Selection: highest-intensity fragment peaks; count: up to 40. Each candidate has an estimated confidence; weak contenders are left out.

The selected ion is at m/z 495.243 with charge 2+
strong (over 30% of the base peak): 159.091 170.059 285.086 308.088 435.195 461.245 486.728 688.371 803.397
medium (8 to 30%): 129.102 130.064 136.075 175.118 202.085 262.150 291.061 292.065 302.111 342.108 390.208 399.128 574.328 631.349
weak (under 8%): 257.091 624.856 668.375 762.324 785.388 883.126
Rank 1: WDGGLAQSR
Estimated probability: 0.99
Mods: none | Elemental formula: C42H64N14O14 | Monoisotopic mass: 988.4726 Da | Share of listed intensity explained: 55% | Cleavages seen: 8 of 8 | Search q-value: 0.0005 | Protein: ABC transporter (MSMEG_1704, A0QT42) | Protein positions: 218-226 | Neutral mass: 988.471 Da | Stretches of unproven order: none
Peaks accounted for: 175.118 (y(1) +R); 262.150 (y(2) +S); 390.208 (y(3) +Q); 461.245 (y(4) +A); 574.328 (y(5) +L); 631.349 (y(6) +G); 688.371 (y(7) +G); 803.397 (y(8) +D); 302.111 (b(2) +WD); 785.388 (y(8)-H2O); 486.728 (precursor-NH3 2+); 159.091 (Imm-W)

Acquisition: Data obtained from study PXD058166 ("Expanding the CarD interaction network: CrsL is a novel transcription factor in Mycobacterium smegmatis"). Species: Mycolicibacterium smegmatis. Recorded for this sample: material: cells; genotype: CarD-FLAG; treatment: anhydrotetracycline induction; dose: 1 ng/mL anhydrotetracycline; time: stationary phase (24 h); medium: Middlebrook 7H9 with 0.2% glycerol and 0.05% Tween 80; extract: anti-FLAG immunoprecipitation eluate. Proteins were digested with trypsin. Measured on Orbitrap Fusion Lumos (HCD).